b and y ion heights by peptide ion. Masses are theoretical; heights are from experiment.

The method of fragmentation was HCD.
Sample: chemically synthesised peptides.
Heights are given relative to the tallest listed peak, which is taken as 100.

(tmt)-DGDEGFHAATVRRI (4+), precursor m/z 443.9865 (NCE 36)
517.246: 100 (b(3)),
393.751: 76 (y(7)^2),
462.280: 74 (y(8)^2),
308.523: 56 (y(8)^3),
703.310: 35 (b(5)),
564.325: 21 (y(10)^2),
402.219: 17 (b(2)),
535.815: 14 (y(9)^2),
646.288: 14 (b(4)),
358.232: 12 (y(6)^2),
376.553: 10 (y(10)^3),
345.197: 8 (b(1)),
850.378: 8 (b(6)),
357.545: 6 (y(9)^3),
419.567: 4 (y(11)^3),
628.847: 4 (y(11)^2),
288.203: 3 (y(2)),
494.222: 3 (b(7)^2),
714.871: 2 (y(13)^2),
322.714: 1 (y(5)^2),
529.741: 1 (b(8)^2),
786.494: 1 (y(7))

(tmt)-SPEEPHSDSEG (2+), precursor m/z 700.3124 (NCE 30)
672.340: 100 (b(4)),
554.759: 76 (b(8)^2),
453.730: 50 (b(6)^2),
662.796: 46 (b(10)^2),
728.285: 46 (y(7)),
598.275: 39 (b(9)^2),
497.246: 30 (b(7)^2),
906.452: 22 (b(6)),
543.298: 15 (b(3)),
769.393: 13 (b(5)),
317.202: 12 (b(1)),
631.232: 7 (y(6)),
292.114: 6 (y(3)),
494.173: 5 (y(5)),
857.327: 4 (y(8)),
1083.422: 4 (y(10)),
205.082: 3 (y(2))

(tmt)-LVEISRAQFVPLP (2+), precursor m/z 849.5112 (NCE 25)
791.980: 100 (b(12)^2),
686.911: 47 (b(10)^2),
326.207: 38 (y(3)),
1372.815: 26 (b(10)),
735.438: 15 (b(11)^2),
343.254: 9 (b(1)),
637.377: 9 (b(9)^2),
1355.768: 7 (y(12)),
116.071: 6 (y(1)),
425.276: 6 (y(4)),
571.365: 6 (b(3)),
442.323: 5 (b(2)),
563.843: 4 (b(8)^2),
1127.657: 4 (y(10)),
1256.700: 4 (y(11)),
1273.747: 3 (b(9)),
229.155: 2 (y(2)),
678.388: 2 (y(12)^2),
684.449: 2 (b(4)),
771.481: 2 (b(5)),
927.582: 2 (b(6)),
1014.573: 2 (y(9)),
1126.678: 2 (b(8)),
572.344: 1 (y(5))

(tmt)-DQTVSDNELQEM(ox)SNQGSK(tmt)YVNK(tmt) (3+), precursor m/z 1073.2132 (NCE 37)
875.431: 100 (b(6)),
345.197: 90 (b(1)),
376.276: 87 (y(1)),
673.372: 86 (b(4)),
574.303: 79 (b(3)),
490.319: 70 (y(2)),
1118.516: 57 (b(8)),
752.450: 41 (y(4)),
791.951: 41 (y(10)^2),
473.256: 39 (b(2)),
589.387: 39 (y(3)),
748.435: 35 (y(9)^2),
627.385: 33 (y(7)^2),
1231.600: 26 (b(9)),
760.404: 25 (b(5)),
691.414: 24 (y(8)^2),
989.474: 22 (b(7)),
555.358: 21 (y(5)^2),
1253.762: 21 (y(7)),
1359.659: 12 (b(10)),
598.874: 11 (y(6)^2),
1196.740: 9 (y(6)),
929.990: 8 (y(12)^2),
865.469: 7 (y(11)^2),
1488.702: 6 (b(11)),
994.020: 5 (y(13)^2),
1109.708: 5 (y(5)),
1381.820: 4 (y(8))

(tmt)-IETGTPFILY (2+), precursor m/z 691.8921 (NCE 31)
975.535: 100 (b(7)),
731.414: 61 (b(5)),
1088.619: 37 (b(8)),
295.165: 15 (y(2)),
182.081: 6 (y(1)),
630.366: 5 (b(4)),
472.297: 3 (b(2)),
573.345: 3 (b(3)),
343.254: 2 (b(1)),
1201.703: 2 (b(9)),
652.370: 1 (y(5)),
828.466: 1 (b(6))

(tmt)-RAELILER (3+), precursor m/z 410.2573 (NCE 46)
293.679: 100 (b(3)^2),
175.119: 98 (y(1)),
417.246: 32 (y(3)),
193.639: 31 (b(1)^2),
586.351: 18 (b(3)),
304.162: 17 (y(2)),
350.221: 17 (b(4)^2),
530.330: 14 (y(4)),
699.435: 9 (b(4)),
229.158: 5 (b(2)^2),
386.271: 5 (b(1)),
406.763: 5 (b(5)^2),
643.414: 5 (y(5)),
457.308: 3 (b(2)),
843.493: 3 (y(7)),
772.456: 2 (y(6)),
812.519: 1 (b(5))